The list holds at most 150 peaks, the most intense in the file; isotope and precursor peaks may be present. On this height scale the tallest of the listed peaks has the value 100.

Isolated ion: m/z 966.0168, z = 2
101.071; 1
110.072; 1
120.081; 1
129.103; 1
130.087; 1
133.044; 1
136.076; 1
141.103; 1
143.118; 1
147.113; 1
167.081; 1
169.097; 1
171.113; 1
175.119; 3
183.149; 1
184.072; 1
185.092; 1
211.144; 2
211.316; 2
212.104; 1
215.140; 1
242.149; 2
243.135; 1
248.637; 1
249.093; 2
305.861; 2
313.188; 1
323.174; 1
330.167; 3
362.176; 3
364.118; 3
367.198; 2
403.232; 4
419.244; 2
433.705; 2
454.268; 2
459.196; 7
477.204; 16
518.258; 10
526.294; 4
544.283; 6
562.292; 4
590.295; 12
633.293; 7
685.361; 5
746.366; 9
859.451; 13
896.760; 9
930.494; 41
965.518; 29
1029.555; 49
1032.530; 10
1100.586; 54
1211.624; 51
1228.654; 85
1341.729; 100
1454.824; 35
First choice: LDTM(+15.99)IIQAVALIDDLDR
Reliability: secure
Cleavages seen: 13 of 16
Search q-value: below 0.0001
Source protein: Nucleolar protein NOP5, putative (BN1205_043760, B9QF67)
Residues: 162-178
Species: Toxoplasma gondii
Observed mass: 1930.019 Da
Order not fixed by the main ion series: L1-T3, L15-D16
Ion assignments: imm Q = 101.071, int. AV-CO = 143.118, int. AV = 171.113, y1 = 175.119, int. IQ = 242.149, int. TM(+15.99) = 249.093, int. IQA = 313.188, b3 = 330.167, int. TM(+15.99)I = 362.176, int. DTM(+15.99) = 364.118, y3 = 403.232, b4-H2O = 459.196, b4 = 477.204, y4 = 518.258, a5 = 562.292, b5 = 590.295, y5 = 633.293, b6-H2O = 685.361, y6 = 746.366, y7 = 859.451, y8 = 930.494, y9 = 1029.555, y10 = 1100.586, y11-NH3 = 1211.624, y11 = 1228.654, y12 = 1341.729, y13 = 1454.824

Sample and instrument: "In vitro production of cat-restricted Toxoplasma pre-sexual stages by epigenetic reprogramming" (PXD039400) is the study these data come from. Organisms in this study: Homo sapiens and Toxoplasma gondii RH. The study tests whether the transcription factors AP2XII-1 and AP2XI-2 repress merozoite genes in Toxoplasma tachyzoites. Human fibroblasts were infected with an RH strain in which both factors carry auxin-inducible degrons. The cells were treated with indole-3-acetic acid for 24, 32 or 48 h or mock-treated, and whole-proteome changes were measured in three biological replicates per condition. Conditions of this sample: strain: RH AP2XII-1 mAID / AP2XI-2 mAID; material: infected human foreskin fibroblast cells; genotype: AP2XII-1 and AP2XI-2 conditional double knockdown (auxin-inducible degron); treatment: indole-3-acetic acid (AP2 depletion); time: 48 h; medium: DMEM with 10% fetal bovine serum. Proteolysis: trypsin. Note that the instrument was Q Exactive HF.